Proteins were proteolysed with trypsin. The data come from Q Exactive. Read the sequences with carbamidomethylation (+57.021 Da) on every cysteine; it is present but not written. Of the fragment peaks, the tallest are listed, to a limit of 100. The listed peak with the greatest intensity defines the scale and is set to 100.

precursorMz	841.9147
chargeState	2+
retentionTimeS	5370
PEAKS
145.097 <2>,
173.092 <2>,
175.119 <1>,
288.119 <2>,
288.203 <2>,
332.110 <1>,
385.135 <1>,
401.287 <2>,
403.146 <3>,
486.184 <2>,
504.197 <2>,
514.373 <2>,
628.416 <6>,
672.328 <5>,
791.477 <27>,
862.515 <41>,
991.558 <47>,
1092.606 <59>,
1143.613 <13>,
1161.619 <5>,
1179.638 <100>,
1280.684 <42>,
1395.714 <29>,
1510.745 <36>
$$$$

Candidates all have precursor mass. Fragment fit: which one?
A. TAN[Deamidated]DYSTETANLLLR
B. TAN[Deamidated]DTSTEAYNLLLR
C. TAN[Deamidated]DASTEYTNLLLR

B. The counts of b and y ions that match are 11 for A, 17 for B and 11 for C.

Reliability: high
Ion assignments:
145.097: a2+
173.092: b2+
175.119: y1+
288.119: b3+
288.203: y2+
332.110: int N[Deamidated]DT
385.135: b4-H2O+
401.287: y3+
403.146: b4+
486.184: b5-H2O+
504.197: b5+
514.373: y4+
628.416: y5+
791.477: y6+
862.515: y7+
991.558: y8+
1092.606: y9+
1161.619: y10-H2O+
1179.638: y10+
1280.684: y11+
1395.714: y12+
1510.745: y13+